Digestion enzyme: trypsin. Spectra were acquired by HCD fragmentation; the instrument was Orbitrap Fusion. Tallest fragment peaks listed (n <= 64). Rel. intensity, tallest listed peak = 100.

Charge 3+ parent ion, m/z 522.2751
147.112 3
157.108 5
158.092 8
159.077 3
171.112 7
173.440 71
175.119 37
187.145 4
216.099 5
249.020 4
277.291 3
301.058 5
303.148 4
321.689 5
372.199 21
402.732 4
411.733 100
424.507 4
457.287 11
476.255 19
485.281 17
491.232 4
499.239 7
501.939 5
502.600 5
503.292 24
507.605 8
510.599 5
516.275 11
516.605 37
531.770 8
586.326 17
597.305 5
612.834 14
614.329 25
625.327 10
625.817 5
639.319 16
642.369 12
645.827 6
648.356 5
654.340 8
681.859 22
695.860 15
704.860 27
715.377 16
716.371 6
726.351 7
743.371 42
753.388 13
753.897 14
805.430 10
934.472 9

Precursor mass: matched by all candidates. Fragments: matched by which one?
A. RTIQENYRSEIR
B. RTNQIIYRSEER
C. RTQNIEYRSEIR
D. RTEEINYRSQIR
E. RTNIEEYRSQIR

Option E, RTNIEEYRSQIR. Counting the matched b and y ions gives 5 for A, 5 for B, 5 for C, 9 for D and 13 for E.

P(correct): 90%
Peak assignments: 175.119 (y1), 503.292 (y4), 411.733 (y6++), 476.255 (y7++), 654.340 (y10++), 704.860 (y11++), 372.199 (b3), 485.281 (b4), 614.329 (b5), 743.371 (b6), 531.770 (b8++), 639.319 (b10++), 695.860 (b11++), 157.108 (y1-H2O), 158.092 (y1-NH3), 642.369 (y5-NH3), 321.689 (y5-NH3++), 805.430 (y6-NH3), 402.732 (y6-H2O++), 934.472 (y7-NH3), 645.827 (y10-NH3++), 597.305 (b5-NH3), 726.351 (b6-NH3), 457.287 (a4), 715.377 (a6), 516.275 (p-H2O+++), 516.605 (p-NH3+++), 216.099 (int(TN))